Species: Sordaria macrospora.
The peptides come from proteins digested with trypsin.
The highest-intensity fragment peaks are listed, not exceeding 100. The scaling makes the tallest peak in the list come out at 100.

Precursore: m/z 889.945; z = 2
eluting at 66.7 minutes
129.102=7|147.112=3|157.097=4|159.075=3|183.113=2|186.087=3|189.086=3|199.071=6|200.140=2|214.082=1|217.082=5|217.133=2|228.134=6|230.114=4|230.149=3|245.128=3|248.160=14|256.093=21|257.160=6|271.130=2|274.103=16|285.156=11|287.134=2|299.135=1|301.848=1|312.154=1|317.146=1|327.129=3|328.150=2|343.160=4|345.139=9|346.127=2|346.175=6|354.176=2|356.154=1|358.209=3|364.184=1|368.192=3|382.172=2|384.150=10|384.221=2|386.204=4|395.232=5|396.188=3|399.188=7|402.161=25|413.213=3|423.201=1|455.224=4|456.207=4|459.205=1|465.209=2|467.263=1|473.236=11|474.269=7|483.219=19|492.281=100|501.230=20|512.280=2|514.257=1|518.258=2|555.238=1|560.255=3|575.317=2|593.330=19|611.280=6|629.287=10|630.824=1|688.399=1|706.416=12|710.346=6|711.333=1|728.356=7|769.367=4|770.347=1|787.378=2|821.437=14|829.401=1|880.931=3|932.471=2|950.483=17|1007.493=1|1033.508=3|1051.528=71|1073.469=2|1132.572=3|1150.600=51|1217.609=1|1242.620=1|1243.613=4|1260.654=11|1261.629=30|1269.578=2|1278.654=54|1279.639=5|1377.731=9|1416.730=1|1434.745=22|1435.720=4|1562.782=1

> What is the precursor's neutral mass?
The expression (m/z − 1.00728) × 2 evaluates to 1777.875 Da.

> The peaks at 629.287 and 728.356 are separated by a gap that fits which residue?
The distance between the peaks is 99.069, which fits the residue mass of valine (V), 99.068.

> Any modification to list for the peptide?
No, none to report.

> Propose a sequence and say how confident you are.
DTGAGVQVTEDLTPFTK
Assignment confidence: firm, 99%

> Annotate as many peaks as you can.
129.102 → y1-H2O
147.112 → y1
157.097 → internal-GV
159.075 → internal-TG
186.087 → internal-GAG
189.086 → a2
199.071 → b2-H2O
200.140 → internal-VQ-CO
217.082 → b2
217.133 → internal-PF-CO
228.134 → internal-VQ
230.114 → internal-TGA
230.149 → y2-H2O
245.128 → internal-PF
248.160 → y2
256.093 → b3-H2O
274.103 → b3
285.156 → internal-GVQ
287.134 → internal-TGAG
317.146 → a4
327.129 → b4-H2O
345.139 → b4
346.127 → internal-TED
346.175 → internal-TPF
384.150 → b5-H2O
384.221 → internal-GVQV
395.232 → y3
402.161 → b5
459.205 → internal-TEDL
473.236 → a6
474.269 → y4-H2O
483.219 → b6-H2O
492.281 → y4
501.230 → b6
575.317 → y5-H2O
593.330 → y5
611.280 → b7-H2O
629.287 → b7
630.824 → y11-H2O^2+
688.399 → y6-H2O
706.416 → y6
710.346 → b8-H2O
711.333 → b8-NH3
728.356 → b8
821.437 → y7
829.401 → b9
880.931 → precursor-H2O^2+
932.471 → y8-H2O
950.483 → y8
1051.528 → y9
1073.469 → b11
1150.600 → y10
1260.654 → y11-H2O
1261.629 → y11-NH3
1278.654 → y11
1377.731 → y12
1416.730 → y13-H2O
1434.745 → y13